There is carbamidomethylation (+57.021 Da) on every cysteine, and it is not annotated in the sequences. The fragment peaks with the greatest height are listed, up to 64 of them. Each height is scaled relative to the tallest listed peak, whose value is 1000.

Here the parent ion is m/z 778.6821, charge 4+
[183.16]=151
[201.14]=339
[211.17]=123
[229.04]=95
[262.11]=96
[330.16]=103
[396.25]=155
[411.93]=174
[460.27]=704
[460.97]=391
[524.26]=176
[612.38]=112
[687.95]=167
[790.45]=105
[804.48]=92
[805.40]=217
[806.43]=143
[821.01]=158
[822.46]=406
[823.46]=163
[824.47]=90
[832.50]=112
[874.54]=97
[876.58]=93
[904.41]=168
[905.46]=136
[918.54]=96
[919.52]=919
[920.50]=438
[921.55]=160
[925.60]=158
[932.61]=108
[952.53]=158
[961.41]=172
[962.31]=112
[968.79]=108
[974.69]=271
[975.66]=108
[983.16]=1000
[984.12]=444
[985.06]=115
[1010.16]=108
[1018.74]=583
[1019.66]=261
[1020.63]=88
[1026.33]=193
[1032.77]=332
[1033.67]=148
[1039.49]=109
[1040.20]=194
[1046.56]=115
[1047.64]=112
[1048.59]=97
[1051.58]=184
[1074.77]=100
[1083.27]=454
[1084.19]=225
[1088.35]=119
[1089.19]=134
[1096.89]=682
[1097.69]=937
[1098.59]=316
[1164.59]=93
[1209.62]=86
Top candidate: DLPR[+10.0083]PSEVNETILR[+10.0083]PLNVEPPLTDLQK[+8.0142], near certain, 99%
Modifications: a heavy SILAC label on R4, a heavy SILAC label on R14 and a heavy SILAC label on K27
Chemical formula: C118[13C]18H227N27[15N]10O44
Calculated mass: 3110.6970 Da
Matched intensity: 46%
Protein match: Cell division cycle 5-like protein (CDC5L, Q99459)
Measured neutral mass: 3110.699 Da
Residues whose order the peaks leave open: D1-L2, P3-E7, N9-T11, I12-R14, L16-V18, P21-L22, T23-D24, L25-K27
Fragment assignments: 201.14 a2, 211.17 b2-H2O, 229.04 b2, 396.25 y3, 411.93 y7++, 460.27 y8++, 612.38 y5, 687.95 y12++, 804.48 y7-H2O, 805.40 b7, 806.43 b7 isotope, 821.01 b14++, 822.46 y7, 823.46 y7 isotope, 904.41 b8, 919.52 y8, 920.50 y8 isotope, 932.61 y16++, 983.16 b17++ or y17++, 1032.77 b18++, 1048.59 y9, 1096.89 b19++

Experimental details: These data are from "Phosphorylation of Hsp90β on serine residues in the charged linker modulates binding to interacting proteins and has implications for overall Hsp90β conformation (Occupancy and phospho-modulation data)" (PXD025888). Organism(s): Homo sapiens. Instrument of acquisition: Orbitrap Fusion. MS2 resolution: low (0.5 m/z tolerance).